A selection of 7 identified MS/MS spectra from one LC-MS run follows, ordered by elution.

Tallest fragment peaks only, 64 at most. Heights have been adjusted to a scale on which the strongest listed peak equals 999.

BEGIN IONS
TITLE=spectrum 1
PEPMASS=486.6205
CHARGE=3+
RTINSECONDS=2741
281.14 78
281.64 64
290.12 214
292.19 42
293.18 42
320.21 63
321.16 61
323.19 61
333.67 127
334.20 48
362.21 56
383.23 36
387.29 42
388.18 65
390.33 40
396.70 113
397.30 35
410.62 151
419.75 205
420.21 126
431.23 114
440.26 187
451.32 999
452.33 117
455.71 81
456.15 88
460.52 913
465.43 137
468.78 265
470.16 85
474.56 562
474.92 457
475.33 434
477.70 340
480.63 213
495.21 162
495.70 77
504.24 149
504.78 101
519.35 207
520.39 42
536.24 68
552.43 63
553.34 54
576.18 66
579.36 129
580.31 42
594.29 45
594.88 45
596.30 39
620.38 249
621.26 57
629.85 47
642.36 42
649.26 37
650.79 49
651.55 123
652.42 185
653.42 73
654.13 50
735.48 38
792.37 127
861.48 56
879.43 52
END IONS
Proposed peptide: [TMTpro]-TITDGSQK[TMTpro]
How sure: almost certain, 99%
Alternative assignments: nothing close
Formula: C50[13C]14H110N12[15N]4O21
Monoisotopic mass: 1456.8383 Da
From protein: Adenosylhomocysteinase (ahcY, A0A291Q9P7)
Identified fragments: 333.67 -> y3²⁺ | 362.21 -> y4²⁺ | 396.70 -> b5²⁺ | 419.75 -> y5²⁺ | 431.23 -> b6-H2O²⁺ | 440.26 -> b6²⁺ | 451.32 -> y1 | 452.33 -> y1 iso1 | 470.16 -> y6²⁺ | 480.63 -> prec-H2O³⁺ | 495.21 -> b7-H2O²⁺ | 504.24 -> b7²⁺ | 519.35 -> b2 | 520.39 -> b2 iso1 | 579.36 -> y2 | 580.31 -> y2 iso1 | 620.38 -> b3 | 621.26 -> b3 iso1 | 735.48 -> b4 | 792.37 -> b5 | 861.48 -> b6-H2O | 879.43 -> b6

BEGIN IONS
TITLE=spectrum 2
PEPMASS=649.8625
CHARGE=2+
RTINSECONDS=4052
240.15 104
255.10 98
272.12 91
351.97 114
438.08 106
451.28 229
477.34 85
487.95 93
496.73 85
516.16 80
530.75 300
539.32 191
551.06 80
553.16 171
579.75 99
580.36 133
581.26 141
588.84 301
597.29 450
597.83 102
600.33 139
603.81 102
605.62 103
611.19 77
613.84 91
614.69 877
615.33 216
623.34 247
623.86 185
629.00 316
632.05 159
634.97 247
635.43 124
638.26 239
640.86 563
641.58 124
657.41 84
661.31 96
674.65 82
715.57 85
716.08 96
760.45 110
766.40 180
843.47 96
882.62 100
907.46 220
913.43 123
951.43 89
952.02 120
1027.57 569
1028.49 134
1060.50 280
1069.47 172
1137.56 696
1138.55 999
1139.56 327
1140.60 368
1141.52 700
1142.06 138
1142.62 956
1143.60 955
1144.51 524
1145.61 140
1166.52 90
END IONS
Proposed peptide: [TMTpro]-SFVQFNPR
How sure: highly likely, 90%
Alternative assignments: nothing close
Formula: C54[13C]7H92N14[15N]2O15
Monoisotopic mass: 1297.7104 Da
From protein: Putative large secreted protein (KY5_6071c, A0A291QH96)
Identified fragments: 255.10 -> y2-NH3 | 272.12 -> y2 | 516.16 -> y4-NH3 | 539.32 -> b2 | 638.26 -> b3 | 640.86 -> prec-H2O²⁺ | 661.31 -> y5 | 760.45 -> y6 | 766.40 -> b4 | 907.46 -> y7 | 913.43 -> b5 | 1027.57 -> b6 | 1028.49 -> b6 iso1

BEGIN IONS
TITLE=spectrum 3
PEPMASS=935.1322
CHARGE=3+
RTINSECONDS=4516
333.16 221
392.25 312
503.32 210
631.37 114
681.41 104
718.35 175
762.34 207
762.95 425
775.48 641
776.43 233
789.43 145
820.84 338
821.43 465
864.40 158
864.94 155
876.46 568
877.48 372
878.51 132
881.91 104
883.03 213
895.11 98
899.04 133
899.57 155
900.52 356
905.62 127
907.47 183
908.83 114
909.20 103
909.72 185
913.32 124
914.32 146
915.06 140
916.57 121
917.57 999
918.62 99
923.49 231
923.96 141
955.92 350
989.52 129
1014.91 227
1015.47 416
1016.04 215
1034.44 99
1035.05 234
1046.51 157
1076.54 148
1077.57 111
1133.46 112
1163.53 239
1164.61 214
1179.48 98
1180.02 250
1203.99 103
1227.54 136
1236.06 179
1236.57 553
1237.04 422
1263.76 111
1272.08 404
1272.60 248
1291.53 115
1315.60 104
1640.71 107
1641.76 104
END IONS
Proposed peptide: [TMTpro]-SPGGWQESGTSYVSSLTGSQGLASR
How sure: almost certain, 99%
Alternative assignments: nothing close
Formula: C113[13C]7H188N32[15N]2O43
Monoisotopic mass: 2802.3745 Da
From protein: Putative secreted protein (KY5_7005c, A0A291QKN4)
Identified fragments: 333.16 -> y3 | 392.25 -> b1 | 503.32 -> y5 | 631.37 -> y6 | 718.35 -> y7 | 762.34 -> b12-H2O²⁺ | 775.48 -> y8 | 776.43 -> y8 iso1 | 789.43 -> b5 | 820.84 -> b13²⁺ | 864.40 -> b14²⁺ | 876.46 -> y9 | 877.48 -> y9 iso1 | 899.04 -> b15-H2O²⁺ | 900.52 -> b6-NH3 | 917.57 -> b6 | 918.62 -> b6 iso1 | 989.52 -> y10 | 1015.47 -> b17²⁺ | 1046.51 -> b7 | 1076.54 -> y11 | 1077.57 -> y11 iso1 | 1133.46 -> b8 | 1163.53 -> y12 | 1164.61 -> y12 iso1 | 1180.02 -> b21²⁺ | 1236.57 -> b22²⁺ | 1272.08 -> b23²⁺ | 1291.53 -> b10 | 1315.60 -> b24²⁺ | 1640.71 -> b13 | 1641.76 -> b13 iso1

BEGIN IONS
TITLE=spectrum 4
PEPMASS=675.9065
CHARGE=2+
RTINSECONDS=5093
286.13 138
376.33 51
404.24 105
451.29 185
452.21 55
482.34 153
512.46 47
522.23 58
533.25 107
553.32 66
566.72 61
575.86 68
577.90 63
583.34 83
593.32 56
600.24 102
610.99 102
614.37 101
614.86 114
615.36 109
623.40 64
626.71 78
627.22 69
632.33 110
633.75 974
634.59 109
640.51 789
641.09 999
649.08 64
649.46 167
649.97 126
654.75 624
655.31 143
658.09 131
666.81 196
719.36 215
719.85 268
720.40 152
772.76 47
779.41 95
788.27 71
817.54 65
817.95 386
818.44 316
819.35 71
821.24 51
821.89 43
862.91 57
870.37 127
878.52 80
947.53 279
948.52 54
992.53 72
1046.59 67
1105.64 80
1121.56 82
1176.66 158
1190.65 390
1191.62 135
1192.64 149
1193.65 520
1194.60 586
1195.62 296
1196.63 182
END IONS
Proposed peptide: [TMTpro]-VEVFVNLAR
How sure: highly likely, 90%
Alternative assignments: nothing close
Formula: C56[13C]7H104N14[15N]2O16
Monoisotopic mass: 1349.7992 Da
Identified fragments: 376.33 -> a1 | 404.24 -> b1 | 533.25 -> b2 | 614.37 -> b3-H2O | 615.36 -> b3-NH3 | 632.33 -> b3 | 666.81 -> prec-H2O²⁺ | 719.36 -> y6 | 779.41 -> b4 | 818.44 -> y7 | 819.35 -> y7 iso1 | 878.52 -> b5 | 947.53 -> y8 | 948.52 -> y8 iso1 | 992.53 -> b6 | 1105.64 -> b7 | 1176.66 -> b8

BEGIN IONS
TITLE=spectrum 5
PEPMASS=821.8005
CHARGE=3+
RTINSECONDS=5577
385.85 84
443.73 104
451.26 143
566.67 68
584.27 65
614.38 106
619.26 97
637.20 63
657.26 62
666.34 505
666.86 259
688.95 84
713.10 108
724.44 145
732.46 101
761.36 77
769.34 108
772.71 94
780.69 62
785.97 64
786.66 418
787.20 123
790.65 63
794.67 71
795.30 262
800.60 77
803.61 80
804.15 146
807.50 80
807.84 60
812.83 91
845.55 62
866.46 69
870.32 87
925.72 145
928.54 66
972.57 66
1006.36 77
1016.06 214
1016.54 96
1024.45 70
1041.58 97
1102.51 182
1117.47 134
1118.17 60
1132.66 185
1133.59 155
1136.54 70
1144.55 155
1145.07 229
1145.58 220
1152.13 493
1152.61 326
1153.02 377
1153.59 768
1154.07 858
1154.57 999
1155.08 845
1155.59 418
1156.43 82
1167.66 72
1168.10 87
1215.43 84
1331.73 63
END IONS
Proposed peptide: [TMTpro]-QSVLTALDVLGYERPTQLR
How sure: almost certain, 99%
Alternative assignments: nothing close
Formula: C103[13C]7H184N28[15N]2O33
Monoisotopic mass: 2462.3818 Da
From protein: Putative LacI-family transcriptional regulatory protein (KY5_7917, A0A291QNA6)
Identified fragments: 385.85 -> y6²⁺ | 614.38 -> y5 | 619.26 -> b3 | 666.34 -> y11²⁺ | 732.46 -> b4 | 780.69 -> y13²⁺ | 866.46 -> y15²⁺ | 925.72 -> b14²⁺ | 972.57 -> y17²⁺ | 1024.45 -> b16²⁺ | 1132.66 -> b8 | 1133.59 -> b8 iso1 | 1145.07 -> b18²⁺ | 1331.73 -> y11

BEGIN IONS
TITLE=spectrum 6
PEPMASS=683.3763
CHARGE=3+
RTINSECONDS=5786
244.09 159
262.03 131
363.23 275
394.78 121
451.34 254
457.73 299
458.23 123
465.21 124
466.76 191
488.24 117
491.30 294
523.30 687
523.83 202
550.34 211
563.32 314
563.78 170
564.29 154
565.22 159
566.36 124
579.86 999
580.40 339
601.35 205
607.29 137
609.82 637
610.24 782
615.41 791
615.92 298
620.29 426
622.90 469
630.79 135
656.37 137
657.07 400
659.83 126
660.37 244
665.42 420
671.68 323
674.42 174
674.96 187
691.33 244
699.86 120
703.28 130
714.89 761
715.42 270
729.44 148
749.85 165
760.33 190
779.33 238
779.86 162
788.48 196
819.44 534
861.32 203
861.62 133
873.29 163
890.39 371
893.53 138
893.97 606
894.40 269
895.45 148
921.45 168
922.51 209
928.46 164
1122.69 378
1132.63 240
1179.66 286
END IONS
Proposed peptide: [TMTpro]-C[Carbamidomethyl]PLLSGLLAQAEQTSR
How sure: almost certain, 99%
Alternative assignments: nothing close
Formula: C81[13C]7H151N23[15N]2O28S
Monoisotopic mass: 2047.1057 Da
From protein: FAD-binding protein (KY5_6471, A0A291QIE1)
Identified fragments: 262.03 -> y2 | 363.23 -> y3 | 465.21 -> b1 | 491.30 -> y4 | 579.86 -> b8²⁺ | 615.41 -> b9²⁺ | 620.29 -> y5 | 630.79 -> y12²⁺ | 691.33 -> y6 | 714.89 -> b11²⁺ | 788.48 -> b4 | 819.44 -> y7 | 890.39 -> y8 | 893.97 -> b14²⁺

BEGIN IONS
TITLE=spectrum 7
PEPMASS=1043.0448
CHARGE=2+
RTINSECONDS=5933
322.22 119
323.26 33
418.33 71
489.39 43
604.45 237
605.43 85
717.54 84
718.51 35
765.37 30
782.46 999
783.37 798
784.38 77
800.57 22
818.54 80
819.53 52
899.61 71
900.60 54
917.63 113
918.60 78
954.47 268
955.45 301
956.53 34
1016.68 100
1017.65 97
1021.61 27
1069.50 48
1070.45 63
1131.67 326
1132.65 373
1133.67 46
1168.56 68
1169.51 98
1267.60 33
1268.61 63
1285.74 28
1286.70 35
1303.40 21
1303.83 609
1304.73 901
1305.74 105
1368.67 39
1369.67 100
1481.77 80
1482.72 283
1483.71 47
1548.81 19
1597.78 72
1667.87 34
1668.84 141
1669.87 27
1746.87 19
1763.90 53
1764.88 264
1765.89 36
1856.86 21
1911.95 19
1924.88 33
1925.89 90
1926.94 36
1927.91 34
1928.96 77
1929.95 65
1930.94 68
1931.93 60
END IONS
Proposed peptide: [TMTpro]-LADLTVVDGDPFTDFR
How sure: almost certain, 99%
Alternative assignments: nothing close
Formula: C88[13C]7H146N20[15N]2O30
Monoisotopic mass: 2084.0751 Da
From protein: TolB protein (KY5_0227c, A0A291Q171)
Identified fragments: 322.22 -> y2 | 418.33 -> b1 | 489.39 -> b2 | 604.45 -> b3 | 605.43 -> b3 iso1 | 717.54 -> b4 | 718.51 -> b4 iso1 | 765.37 -> y6-NH3 | 782.46 -> y6 | 800.57 -> b5-H2O | 818.54 -> b5 | 819.53 -> b5 iso1 | 899.61 -> b6-H2O | 917.63 -> b6 | 918.60 -> b6 iso1 | 954.47 -> y8 | 1016.68 -> b7 | 1069.50 -> y9 | 1131.67 -> b8 | 1168.56 -> y10 | 1267.60 -> y11 | 1285.74 -> b10-H2O | 1286.70 -> b10-NH3 | 1303.83 -> b10 | 1368.67 -> y12 | 1481.77 -> y13 | 1667.87 -> y15 | 1746.87 -> b14-NH3 | 1763.90 -> b14

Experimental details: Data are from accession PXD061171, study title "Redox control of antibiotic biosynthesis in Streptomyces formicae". Taxon: Streptomyces formicae. Conditions of this sample: material: whole-cell biomass; medium: SFM agar; time: 5 days growth. Proteins were digested with trypsin. Fragmentation was carried out by CID, with Orbitrap Eclipse as the instrument. Fragments were measured at unit resolution, so match them within 0.5 m/z.